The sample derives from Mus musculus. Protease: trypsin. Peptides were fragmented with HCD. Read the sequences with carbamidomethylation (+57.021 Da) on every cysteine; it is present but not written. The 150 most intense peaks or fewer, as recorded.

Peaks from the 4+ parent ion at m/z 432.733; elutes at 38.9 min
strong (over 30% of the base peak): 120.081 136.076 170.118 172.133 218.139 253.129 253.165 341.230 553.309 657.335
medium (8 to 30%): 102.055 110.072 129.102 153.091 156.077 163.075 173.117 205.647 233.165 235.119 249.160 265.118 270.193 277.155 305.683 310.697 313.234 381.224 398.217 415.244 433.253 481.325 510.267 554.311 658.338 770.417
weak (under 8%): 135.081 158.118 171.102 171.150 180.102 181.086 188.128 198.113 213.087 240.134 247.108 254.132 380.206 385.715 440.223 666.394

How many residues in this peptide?
The peptide is 14 residues long.

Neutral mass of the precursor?
It is 1726.903 Da, since (m/z − 1.00728) × 4 gives that value.

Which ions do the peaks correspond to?
y1 +H at 156.077; y2 +P at 253.129; y3 +K at 381.224; y4 +E at 510.267; y5 +F at 657.335; y6 +L at 770.417; y6++ at 385.715; b2 +LR at 270.193; b3 +A at 341.230; b5 +PD at 553.309; b5++ at 277.155; b6 +L at 666.394; b7++ +E at 398.217; y2-H2O at 235.119; b2-NH3 at 253.165; a3 at 313.234; internal PD at 213.087; internal RAPD at 440.223; imm(E) at 102.055; imm(H) at 110.072; imm(F) at 120.081; imm(Y) at 136.076; y2 13C at 254.132; b5 13C at 554.311; y5 13C at 658.338

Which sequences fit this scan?
LRAPDLEYLFEKPH
Probability: 0.99

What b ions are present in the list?
b2, b3, b5, b6 and b7.

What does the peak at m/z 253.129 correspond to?
The peak at m/z 253.129 is y2: the last 2 residues (PH), charge 1+.